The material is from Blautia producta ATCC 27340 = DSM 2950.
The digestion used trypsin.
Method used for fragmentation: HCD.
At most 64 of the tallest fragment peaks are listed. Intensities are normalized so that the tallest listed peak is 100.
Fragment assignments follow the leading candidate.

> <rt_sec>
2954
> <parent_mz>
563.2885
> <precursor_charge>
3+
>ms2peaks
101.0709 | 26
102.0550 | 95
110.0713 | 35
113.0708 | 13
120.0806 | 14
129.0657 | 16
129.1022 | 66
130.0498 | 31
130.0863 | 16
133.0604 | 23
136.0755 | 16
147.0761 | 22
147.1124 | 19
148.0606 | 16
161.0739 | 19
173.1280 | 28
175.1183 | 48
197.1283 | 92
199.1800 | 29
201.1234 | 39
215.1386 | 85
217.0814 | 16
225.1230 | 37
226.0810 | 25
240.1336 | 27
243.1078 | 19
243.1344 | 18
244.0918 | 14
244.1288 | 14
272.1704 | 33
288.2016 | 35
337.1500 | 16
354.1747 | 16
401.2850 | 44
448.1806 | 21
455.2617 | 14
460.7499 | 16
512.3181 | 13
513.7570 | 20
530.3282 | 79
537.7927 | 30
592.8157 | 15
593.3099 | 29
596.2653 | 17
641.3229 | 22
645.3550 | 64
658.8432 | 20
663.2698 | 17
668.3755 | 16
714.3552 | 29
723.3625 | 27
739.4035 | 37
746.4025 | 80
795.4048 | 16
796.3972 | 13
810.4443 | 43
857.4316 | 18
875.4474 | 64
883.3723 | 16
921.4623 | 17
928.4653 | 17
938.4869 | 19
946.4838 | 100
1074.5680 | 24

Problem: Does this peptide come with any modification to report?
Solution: None.

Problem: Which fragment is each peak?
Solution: y(1) (175.1183), y(2) (288.2016), y(3) (401.2850), y(4) (530.3282), y(5) (645.3550), y(6) (746.4025), y(7) (875.4474), y(8) (946.4838), y(9) (1074.5680), y(9)^2+ (537.7927), y(11)^2+ (658.8432), y(12)^2+ (723.3625), b(2) (243.1344), y(4)-18 (512.3181), y(7)-18 (857.4316), y(8)-18 (928.4653), y(10)-18^2+ (592.8157), y(10)-17^2+ (593.3099), y(12)-18^2+ (714.3552), b(2)-18 (225.1230), b(5)-18 (596.2653), b(7)-18 (795.4048), a(1) (102.0550), a(2) (215.1386), internal TD (217.0814), internal EN-18 (226.0810), internal NQ (243.1078), internal EN (244.0918), imm(Q) (101.0709)

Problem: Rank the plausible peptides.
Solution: ELENQKAETDEILR, probability 99%

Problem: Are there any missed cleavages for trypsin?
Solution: Yes: after K6 (1 in all).

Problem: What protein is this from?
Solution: ATPase (GXM18_13045, A0ABX6J8B6), residues 66 to 79.

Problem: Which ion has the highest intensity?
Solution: The m/z 946.4838 peak is y(8), meaning the last 8 residues (AETDEILR), charge 1+.

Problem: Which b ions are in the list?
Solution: b2.